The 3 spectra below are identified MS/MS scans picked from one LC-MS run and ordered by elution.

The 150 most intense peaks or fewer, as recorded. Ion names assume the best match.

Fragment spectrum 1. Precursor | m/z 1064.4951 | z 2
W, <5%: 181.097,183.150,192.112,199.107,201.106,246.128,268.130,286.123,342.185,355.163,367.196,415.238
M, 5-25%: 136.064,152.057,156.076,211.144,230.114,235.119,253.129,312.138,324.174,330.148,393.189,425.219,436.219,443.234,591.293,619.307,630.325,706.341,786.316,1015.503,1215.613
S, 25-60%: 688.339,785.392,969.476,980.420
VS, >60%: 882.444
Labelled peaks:
y1	156.076
internal TP-H2O	181.097
a2	183.150
internal TP	199.107
b2	211.144
y2-H2O	235.119
y2	253.129
internal PMT-H2O	312.138
b3-H2O	324.174
internal PMT	330.148
b3	342.185
internal PPTA	367.196
y4-H3PO4	393.189
a4	415.238
b4-H2O	425.219
b4	443.234
y6-H3PO4	591.293
internal PTSSFV	619.307
y7-H3PO4	688.339
y8-H3PO4	785.392
y7	786.316
y9-H3PO4	882.444
y10-H3PO4	969.476
y9	980.420
precursor-H3PO4^2	1015.503
y12-H3PO4	1215.613
Candidates:
  IPMTPTSSFVSPPPPTAS[Phospho]PH: 95%
Organism: Homo sapiens

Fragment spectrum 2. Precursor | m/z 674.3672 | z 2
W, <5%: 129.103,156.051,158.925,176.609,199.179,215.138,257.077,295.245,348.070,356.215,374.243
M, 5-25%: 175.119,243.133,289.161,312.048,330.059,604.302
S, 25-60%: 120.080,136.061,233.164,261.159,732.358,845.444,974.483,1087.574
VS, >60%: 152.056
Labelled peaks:
imm F	120.080
y1	175.119
internal LE-CO	215.138
a2	233.164
internal LE	243.133
b2	261.159
y2	289.161
internal LLE	356.215
b3	374.243
y5	604.302
y6	732.358
y7	845.444
y8	974.483
y9	1087.574
Candidates:
  FLLELQISN[Deamidated]NR: 90%
  FLLELQISNN[Deamidated]R: 5%
Same sequence; the site is what is uncertain.
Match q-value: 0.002
Organism: Homo sapiens

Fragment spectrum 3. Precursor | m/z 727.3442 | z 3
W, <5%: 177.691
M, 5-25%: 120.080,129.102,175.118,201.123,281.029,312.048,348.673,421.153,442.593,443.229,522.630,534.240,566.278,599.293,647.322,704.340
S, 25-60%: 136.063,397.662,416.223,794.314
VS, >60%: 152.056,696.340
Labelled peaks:
y1	175.118
y8-H3PO4^2	348.673
y8^2	397.662
y4	416.223
b3	421.153
b4	534.240
y7-H3PO4	599.293
b5	647.322
y8-H3PO4	696.340
b6	704.340
y8	794.314
Candidates:
  PYC[Carbamidomethyl]LLGIEQGVGVPGGS[Phospho]PGSR: 90%
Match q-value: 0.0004
Organism: Homo sapiens

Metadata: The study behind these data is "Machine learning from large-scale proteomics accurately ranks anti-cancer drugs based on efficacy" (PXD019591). The sample is from Homo sapiens. Conditions of this sample: material: cancer cell line. Peptides were produced with trypsin as the protease. The spectra were recorded on Q Exactive Plus.